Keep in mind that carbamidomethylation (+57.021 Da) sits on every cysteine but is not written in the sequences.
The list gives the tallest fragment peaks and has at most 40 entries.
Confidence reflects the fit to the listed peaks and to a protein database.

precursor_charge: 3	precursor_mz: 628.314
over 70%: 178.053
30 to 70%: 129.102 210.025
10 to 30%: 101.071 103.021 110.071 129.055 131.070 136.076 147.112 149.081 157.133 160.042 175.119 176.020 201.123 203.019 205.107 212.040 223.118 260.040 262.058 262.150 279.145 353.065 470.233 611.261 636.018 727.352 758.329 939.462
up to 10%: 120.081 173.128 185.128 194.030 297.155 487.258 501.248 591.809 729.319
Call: LSTQGSQELPLHNTDSR, probable
Modified residues: none
Matched intensity: 21%
Bond coverage: 6 of 16
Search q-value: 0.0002
Source protein: Cytosolic 5'-nucleotidase 1B (Nt5c1b, Q91YE9)
Measured neutral mass: 1881.920 Da
Residues the ladder does not order: L1-S2, T3-Q4, G5-L9, P10-L11, H12-D15
Annotated peaks:
* 101.071 = imm(Q)
* 110.071 = imm(H)
* 173.128 = a2
* 175.119 = y1
* 201.123 = b2
* 262.150 = y2
* 470.233 = y8^2
* 727.352 = y13^2
* 729.319 = y6
* 939.462 = y8

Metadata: Species: Mus musculus. Recorded for this sample: strain: C57BL/6; material: testis lysate; treatment: anti-TSSK2 immunoprecipitation; extract: co-immunoprecipitation on Protein G beads. The protein sample was treated with trypsin for digestion. Mass spectrometer: Q Exactive HF. Fragmentation method: HCD.